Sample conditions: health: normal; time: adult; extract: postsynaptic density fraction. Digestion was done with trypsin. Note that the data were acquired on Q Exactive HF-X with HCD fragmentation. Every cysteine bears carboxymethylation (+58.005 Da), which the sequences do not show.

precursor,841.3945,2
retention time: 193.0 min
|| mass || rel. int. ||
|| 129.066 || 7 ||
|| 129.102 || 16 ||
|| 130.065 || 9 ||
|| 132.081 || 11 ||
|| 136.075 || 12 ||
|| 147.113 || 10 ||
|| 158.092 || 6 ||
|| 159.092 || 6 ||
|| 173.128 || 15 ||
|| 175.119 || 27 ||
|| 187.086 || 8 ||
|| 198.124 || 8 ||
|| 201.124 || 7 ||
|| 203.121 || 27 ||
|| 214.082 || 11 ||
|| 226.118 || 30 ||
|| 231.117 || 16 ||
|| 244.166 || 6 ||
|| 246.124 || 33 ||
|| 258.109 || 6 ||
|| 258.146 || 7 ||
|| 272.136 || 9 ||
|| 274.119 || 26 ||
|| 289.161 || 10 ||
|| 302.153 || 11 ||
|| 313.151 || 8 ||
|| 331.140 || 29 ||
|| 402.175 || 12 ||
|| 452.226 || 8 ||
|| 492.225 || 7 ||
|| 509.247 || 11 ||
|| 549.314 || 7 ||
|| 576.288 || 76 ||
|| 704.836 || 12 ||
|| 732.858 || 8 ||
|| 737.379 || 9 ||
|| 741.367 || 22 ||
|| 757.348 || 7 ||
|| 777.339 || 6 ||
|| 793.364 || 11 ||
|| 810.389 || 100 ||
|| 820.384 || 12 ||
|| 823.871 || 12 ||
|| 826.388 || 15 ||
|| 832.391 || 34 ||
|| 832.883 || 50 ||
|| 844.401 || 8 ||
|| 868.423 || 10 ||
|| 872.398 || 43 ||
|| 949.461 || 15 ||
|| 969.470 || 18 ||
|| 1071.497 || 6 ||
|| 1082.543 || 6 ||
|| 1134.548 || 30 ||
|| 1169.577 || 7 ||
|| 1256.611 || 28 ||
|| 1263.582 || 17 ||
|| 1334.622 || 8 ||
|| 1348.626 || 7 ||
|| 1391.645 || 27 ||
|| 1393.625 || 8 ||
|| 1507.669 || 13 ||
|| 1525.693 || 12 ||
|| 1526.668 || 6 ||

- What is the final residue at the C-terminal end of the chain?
  Arginine [R].

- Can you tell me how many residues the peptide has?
  Peptide length = 16 residues.

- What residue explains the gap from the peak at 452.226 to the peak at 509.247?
  The gap comes to 57.021. The residue that fits is glycine (G), residue mass 57.021.

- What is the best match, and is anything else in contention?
  SWGAEGQRPGFGYGGR (0.99)

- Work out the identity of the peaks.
  y1 (175.119), y3 (289.161), y4 (452.226), y5 (509.247), y8 (810.389), y11²⁺ (576.288), y14²⁺ (704.836), b2 (274.119), b3 (331.140), b4 (402.175), b8 (872.398), b13 (1393.625), b15 (1507.669), y1-NH3 (158.092), y3-NH3 (272.136), y8-NH3 (793.364), y9-NH3 (949.461), y11-NH3 (1134.548), y12-NH3 (1263.582), y13-NH3 (1334.622), y14-NH3 (1391.645), a2 (246.124), a8 (844.401), prec-H2O²⁺ (832.391), prec-NH3²⁺ (832.883), internal GA (129.066), internal GAE (258.109), imm. Y (136.075), imm. W (159.092)

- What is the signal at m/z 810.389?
  m/z 810.389 is labelled y8, which refers to the last 8 residues (PGFGYGGR), charge 1+.

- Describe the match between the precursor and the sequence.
  The error is -0.7 ppm, given a calculated m/z of 841.3951.

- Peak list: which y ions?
  y1, y3, y4, y5, y8, y11 and y14.